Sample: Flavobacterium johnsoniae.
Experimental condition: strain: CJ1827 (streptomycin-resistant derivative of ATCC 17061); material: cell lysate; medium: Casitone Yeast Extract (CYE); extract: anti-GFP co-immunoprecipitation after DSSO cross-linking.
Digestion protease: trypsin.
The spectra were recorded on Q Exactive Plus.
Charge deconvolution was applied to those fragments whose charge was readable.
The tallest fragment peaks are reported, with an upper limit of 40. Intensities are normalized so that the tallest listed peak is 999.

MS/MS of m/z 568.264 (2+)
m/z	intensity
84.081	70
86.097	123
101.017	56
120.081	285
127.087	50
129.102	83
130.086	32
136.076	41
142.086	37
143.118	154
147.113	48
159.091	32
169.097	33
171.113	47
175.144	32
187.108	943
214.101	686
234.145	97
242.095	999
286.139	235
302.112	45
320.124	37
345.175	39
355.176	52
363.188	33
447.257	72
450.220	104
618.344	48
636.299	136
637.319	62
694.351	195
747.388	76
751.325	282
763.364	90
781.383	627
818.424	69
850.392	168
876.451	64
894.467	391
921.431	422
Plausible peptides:
- DVAVDWSESK, probability 0.99
Elemental formula: C49H74N12O19
Cleavages seen: 8 of 9
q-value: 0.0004
Measured neutral mass: 1134.513 Da
Stretches of unproven order: D1-V2
Peak labels: 84.081 is imm(K-NH3), 129.102 is y1-H2O, 130.086 is y1-NH3, 147.113 is y1, 159.091 is imm(W), 187.108 is a2, 234.145 is y2, 286.139 is b3, 345.175 is y3-H2O, 363.188 is y3, 450.220 is y4, 636.299 is y5, 751.325 is y6, 850.392 is y7, 921.431 is y8